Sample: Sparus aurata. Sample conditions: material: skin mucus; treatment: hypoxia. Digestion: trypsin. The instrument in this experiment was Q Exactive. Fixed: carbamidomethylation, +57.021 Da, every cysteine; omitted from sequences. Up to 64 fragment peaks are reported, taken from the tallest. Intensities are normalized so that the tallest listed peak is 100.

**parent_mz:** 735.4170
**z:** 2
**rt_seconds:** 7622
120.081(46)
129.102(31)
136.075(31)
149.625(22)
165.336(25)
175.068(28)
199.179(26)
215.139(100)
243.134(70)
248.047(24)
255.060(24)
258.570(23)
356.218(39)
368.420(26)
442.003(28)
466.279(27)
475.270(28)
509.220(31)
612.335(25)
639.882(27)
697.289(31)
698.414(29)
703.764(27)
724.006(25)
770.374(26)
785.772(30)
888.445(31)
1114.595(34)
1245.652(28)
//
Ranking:
1) EILILTYYSLNK | 0.90
PTMs: none
Formula: C70H112N14O20
Monoisotopic mass: 1468.8177 Da
Mass error: +1.2 ppm
Share of listed intensity explained: 38%
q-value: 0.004
Protein: Ig-like domain-containing protein (LOC115579705, A0A671WZ22)
Protein positions: 77-88
Observed mass: 1468.819 Da
Stretches of unproven order: E1-I2, T6-K12
Fragment assignments:
ion	m/z
y7	888.445
y9	1114.595
b2	243.134
b3	356.218
y1-H2O	129.102
y6-NH3	770.374
a2	215.139
imm(Y)	136.075